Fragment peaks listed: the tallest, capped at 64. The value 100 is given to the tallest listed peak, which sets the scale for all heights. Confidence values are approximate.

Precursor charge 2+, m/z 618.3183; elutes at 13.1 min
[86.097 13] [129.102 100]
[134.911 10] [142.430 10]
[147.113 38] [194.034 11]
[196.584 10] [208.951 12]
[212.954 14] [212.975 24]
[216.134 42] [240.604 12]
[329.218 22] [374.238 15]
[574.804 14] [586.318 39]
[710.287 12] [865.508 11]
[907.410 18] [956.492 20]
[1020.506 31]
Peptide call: SKLQEM[Oxidation]EGAVK (99%)
Modifications: oxidation on M6; Error: -0.6 ppm; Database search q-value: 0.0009; From protein: Myosin-11 (MYH11, A0A3Q1LWN6); Position in protein: 1806-1816
Peak labels: 86.097 imm L/I, 129.102 y1-H2O, 147.113 y1, 216.134 b2, 329.218 b3, 374.238 y4, 574.804 y10²⁺, 586.318 b5, 907.410 y8, 1020.506 y9

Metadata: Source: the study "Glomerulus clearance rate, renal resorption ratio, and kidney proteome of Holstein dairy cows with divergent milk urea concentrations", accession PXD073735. The biological source of the sample is Bos taurus. The sample: strain: German Holstein; material: kidney cortex and medulla; medium: total mixed ration, 15% crude protein. The proteins underwent trypsin digestion. Instrument | Q Exactive HF.